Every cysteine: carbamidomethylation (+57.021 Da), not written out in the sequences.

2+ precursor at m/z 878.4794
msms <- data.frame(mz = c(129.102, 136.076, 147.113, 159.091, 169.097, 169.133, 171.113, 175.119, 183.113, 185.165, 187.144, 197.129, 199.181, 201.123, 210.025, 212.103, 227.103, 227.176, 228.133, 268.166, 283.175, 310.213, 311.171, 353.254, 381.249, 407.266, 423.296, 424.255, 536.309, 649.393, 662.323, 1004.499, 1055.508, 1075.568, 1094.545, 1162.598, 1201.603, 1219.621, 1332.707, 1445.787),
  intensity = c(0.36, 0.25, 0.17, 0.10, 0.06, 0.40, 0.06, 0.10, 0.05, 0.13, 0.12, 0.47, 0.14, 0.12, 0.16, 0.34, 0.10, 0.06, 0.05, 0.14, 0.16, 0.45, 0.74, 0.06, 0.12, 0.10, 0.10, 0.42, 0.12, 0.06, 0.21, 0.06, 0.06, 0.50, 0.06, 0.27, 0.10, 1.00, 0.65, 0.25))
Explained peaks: 147.113 (y1), 407.266 (y3), 536.309 (y4), 649.393 (y5), 1075.568 (y9), 1162.598 (y10), 1219.621 (y11), 1332.707 (y12), 1445.787 (y13), 212.103 (b2), 311.171 (b3), 424.255 (b4), 129.102 (y1-18), 1201.603 (y11-18), 283.175 (a3), 169.133 (internal-PV-28), 171.113 (internal-LG), 197.129 (internal-PV), 199.181 (internal-IL-28), 227.176 (internal-IL), 310.213 (internal-PVI), 423.296 (internal-PVIL)
Call: [Carbamyl]-APVILGSPDDVLEFLK
Assignment confidence: firm
PTMs: carbamylation on the N-terminus; Matched intensity: 78%; From protein: Fructose-1,6-bisphosphatase 1 (FBP1, P09467); Species: Homo sapiens

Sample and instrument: Sample source (organism): Homo sapiens. Sample conditions: material: lung tissue; clinical group: adjacent non-malignant lung tissue; method: nanoLC-MS/MS, Q Exactive Plus, data-dependent, label-free. Enzyme used for proteolysis: trypsin. Tandem mass spectra were obtained by HCD.